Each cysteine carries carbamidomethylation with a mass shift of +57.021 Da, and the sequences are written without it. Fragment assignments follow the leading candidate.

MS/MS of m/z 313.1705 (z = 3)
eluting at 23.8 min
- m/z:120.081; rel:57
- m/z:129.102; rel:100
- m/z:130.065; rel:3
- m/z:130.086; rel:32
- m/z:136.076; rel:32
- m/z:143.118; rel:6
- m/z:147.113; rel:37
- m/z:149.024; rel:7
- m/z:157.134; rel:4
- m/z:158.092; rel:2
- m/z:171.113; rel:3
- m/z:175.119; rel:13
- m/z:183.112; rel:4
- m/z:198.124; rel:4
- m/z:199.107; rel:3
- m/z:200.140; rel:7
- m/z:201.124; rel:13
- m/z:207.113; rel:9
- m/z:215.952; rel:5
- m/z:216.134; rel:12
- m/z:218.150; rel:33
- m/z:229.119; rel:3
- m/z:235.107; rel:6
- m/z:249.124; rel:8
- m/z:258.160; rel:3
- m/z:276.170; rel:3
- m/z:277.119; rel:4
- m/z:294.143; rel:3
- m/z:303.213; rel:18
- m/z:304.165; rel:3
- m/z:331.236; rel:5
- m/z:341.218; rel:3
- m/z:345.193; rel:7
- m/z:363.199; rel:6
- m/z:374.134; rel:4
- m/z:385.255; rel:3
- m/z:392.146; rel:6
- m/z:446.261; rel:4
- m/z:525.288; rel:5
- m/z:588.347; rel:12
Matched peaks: y1 147.113; y2 218.150; y3 331.236; y4 446.261; b2 216.134; b3 363.199; y1-H2O 129.102; y1-NH3 130.086; y2-H2O 200.140; y2-NH3 201.124; b2-H2O 198.124; b2-NH3 199.107; b3-H2O 345.193; int. DL 229.119; int. FE-CO 249.124; int. KF 276.170; int. FE 277.119; int. FED-H2O 374.134; int. FED 392.146; imm. F 120.081
Matches:
1) SKFEDLAK - confident
Calculated mass: 936.4916 Da
Share of listed intensity explained: 71%
Backbone bonds with an ion: 6 of 7
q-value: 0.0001
From protein: High mobility group protein B2 (Hmgb2, P30681)
Protein positions: 58-65
Species: Mus musculus
Neutral mass: 936.490 Da
Residues whose order the peaks leave open: S1-K2

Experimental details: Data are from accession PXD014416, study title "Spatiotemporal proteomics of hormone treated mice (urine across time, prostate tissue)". Derived from Mus musculus. Sample conditions: material: prostate; treatment: untreated; time: 8 weeks. Cleavage enzyme: trypsin. MS/MS on Q Exactive, fragmentation by HCD.